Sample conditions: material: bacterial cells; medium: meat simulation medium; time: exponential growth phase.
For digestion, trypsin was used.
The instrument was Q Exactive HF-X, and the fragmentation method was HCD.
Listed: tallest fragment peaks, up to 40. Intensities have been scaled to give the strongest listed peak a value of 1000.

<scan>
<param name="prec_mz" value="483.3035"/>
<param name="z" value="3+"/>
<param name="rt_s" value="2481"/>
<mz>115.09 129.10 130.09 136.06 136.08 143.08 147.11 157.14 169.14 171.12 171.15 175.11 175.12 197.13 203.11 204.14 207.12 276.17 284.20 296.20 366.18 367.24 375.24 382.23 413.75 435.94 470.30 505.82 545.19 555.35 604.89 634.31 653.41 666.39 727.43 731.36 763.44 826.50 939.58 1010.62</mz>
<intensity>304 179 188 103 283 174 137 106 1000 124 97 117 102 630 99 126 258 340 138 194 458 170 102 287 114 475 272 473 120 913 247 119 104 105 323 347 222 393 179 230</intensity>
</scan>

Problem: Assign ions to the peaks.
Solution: 115.09 a2, 129.10 y1-H2O, 130.09 y1-NH3, 143.08 b2, 147.11 y1, 169.14 int(PV-CO), 171.12 int(VA), 197.13 int(PV), 204.14 y2, 284.20 int(VAI), 296.20 int(PVV), 367.24 int(APVV), 413.75 y8++, 435.94 y13+++, 470.30 y9++, 505.82 y10++, 555.35 y11++, 604.89 y12++, 653.41 y13++, 727.43 y7, 826.50 y8, 939.58 y9, 1010.62 y10

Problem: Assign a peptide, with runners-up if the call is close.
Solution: AAPVVAIVGRPNVGK
Match confidence: 99%